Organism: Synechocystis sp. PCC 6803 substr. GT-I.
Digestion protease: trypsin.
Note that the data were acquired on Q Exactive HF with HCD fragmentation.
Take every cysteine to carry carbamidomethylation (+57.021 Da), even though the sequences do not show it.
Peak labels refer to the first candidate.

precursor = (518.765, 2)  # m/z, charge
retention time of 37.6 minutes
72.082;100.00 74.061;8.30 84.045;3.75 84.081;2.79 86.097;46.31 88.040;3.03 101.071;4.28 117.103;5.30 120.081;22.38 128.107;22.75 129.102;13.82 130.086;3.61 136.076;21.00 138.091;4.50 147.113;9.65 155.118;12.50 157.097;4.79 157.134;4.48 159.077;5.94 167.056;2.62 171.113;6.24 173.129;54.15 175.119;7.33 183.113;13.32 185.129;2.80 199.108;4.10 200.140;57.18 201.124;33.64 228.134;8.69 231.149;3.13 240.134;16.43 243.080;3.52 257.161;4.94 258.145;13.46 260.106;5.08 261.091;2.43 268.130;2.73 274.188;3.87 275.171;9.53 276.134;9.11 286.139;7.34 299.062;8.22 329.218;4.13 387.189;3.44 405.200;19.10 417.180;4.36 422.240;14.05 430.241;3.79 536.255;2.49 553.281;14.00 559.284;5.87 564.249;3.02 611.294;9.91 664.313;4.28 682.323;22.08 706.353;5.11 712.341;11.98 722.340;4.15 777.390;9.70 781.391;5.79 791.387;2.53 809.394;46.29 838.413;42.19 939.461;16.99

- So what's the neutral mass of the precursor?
  By the relation M = (m/z − 1.00728) × 2, M is 1035.515 Da.

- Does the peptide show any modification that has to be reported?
  No modification to report.

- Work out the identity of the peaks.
  175.119 = y1 +R, 611.294 = y4 +SYW, 712.341 = y5 +T, 809.394 = y6 +P, 405.200 = y6^2, 228.134 = b2 +NL, 791.387 = y6-H2O, 200.140 = a2, 268.130 = int PTS-H2O, 286.139 = int PTS, 74.061 = Imm-T, 86.097 = Imm-L/I, 136.076 = Imm-Y

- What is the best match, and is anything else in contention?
  - NLPTSYWR (0.98)

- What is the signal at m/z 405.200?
  m/z 405.200 is assigned as y6^2, that is, the last 6 residues (PTSYWR), charge 2+.

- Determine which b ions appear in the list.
  b2.